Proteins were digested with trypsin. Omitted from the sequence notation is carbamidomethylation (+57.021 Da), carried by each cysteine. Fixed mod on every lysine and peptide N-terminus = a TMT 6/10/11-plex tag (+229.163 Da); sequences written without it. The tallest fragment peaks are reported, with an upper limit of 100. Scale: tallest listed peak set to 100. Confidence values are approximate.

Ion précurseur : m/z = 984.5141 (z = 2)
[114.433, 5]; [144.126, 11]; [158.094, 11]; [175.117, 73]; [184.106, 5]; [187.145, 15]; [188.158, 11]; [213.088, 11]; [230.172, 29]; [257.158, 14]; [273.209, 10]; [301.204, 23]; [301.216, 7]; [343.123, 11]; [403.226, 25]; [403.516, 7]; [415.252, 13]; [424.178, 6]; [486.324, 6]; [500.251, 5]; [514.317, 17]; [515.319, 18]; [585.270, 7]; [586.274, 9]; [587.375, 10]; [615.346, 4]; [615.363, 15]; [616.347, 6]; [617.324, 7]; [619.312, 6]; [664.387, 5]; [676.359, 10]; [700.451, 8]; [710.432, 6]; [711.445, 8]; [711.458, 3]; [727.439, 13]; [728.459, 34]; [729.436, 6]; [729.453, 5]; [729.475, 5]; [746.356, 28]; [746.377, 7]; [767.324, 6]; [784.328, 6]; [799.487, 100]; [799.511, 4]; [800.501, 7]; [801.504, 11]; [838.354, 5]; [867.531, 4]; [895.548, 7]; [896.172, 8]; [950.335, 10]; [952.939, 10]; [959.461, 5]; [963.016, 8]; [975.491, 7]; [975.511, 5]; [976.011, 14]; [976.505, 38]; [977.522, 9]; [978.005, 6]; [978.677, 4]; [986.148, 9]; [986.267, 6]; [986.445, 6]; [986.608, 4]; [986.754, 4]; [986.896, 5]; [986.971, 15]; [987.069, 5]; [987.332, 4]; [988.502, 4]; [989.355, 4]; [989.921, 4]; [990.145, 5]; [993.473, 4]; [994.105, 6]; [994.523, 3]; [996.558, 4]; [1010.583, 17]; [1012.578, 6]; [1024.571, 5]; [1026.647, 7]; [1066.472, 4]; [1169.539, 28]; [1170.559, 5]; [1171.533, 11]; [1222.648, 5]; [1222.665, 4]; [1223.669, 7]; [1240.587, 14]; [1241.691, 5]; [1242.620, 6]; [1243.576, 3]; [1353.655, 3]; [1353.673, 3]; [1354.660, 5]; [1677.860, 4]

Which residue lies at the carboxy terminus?
Arginine, written R.

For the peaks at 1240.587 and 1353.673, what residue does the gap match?
The residue matching the gap of 113.086 is leucine or isoleucine (L/I), residue mass 113.084.

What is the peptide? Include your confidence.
{"ANVTLAPNPDEVDEVR": 0.99}

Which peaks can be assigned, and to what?
b6 = 799.49, y1 = 175.12, b5 = 728.46, whole tag = 230.17, y10 = 1169.54, y3 = 403.23, b1 = 301.20, b3 = 514.32, b8 = 1010.58, b4 = 615.36, y2-NH3 = 257.16, y11 = 1240.59, prec-NH3(2+) = 976.01, b2 = 415.25, y1-NH3 = 158.09, internal PD = 213.09, a1 = 273.21, a4 = 587.38, a5 = 700.45, y5 = 617.32, y6 = 746.38, y10(2+) = 585.27, b5-H2O = 710.43, a3 = 486.32, y4-H2O = 500.25, prec-H2O(2+) = 975.51, b10 = 1222.67, y12 = 1353.67

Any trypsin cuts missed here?
The peptide contains none.

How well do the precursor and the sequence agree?
Theory gives m/z 984.5154; the error is then -1.3 ppm.